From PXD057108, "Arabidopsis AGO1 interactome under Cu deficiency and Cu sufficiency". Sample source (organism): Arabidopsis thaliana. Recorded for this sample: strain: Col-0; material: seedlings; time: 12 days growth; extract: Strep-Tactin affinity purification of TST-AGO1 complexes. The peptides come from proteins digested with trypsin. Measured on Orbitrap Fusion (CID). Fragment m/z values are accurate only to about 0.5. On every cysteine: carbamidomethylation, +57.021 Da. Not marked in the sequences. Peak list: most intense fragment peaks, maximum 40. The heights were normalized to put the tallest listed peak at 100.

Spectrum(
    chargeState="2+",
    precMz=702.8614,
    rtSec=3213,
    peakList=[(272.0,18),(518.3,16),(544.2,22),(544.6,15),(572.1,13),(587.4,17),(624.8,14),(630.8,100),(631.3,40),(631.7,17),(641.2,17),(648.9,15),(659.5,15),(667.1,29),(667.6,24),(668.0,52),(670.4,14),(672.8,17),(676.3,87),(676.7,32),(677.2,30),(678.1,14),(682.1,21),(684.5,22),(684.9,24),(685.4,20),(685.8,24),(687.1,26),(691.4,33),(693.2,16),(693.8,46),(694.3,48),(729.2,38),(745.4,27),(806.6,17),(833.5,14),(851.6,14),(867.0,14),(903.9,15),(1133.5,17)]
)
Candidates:
1. GSPGSSVDSLFVPR - probable, 90%
Modifications: none; Monoisotopic mass: 1403.7045 Da; Matched intensity: 28%; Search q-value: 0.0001; Order not shown by the fragments: G1-S2, P3-V7, F11-V12, P13-R14
Annotated peaks:
  272.0 y2
  518.3 y4
  572.1 b7
  630.8 y12++
  631.3 y5
  687.1 b8
  693.8 parent-H2O++
  833.5 y7
  1133.5 b12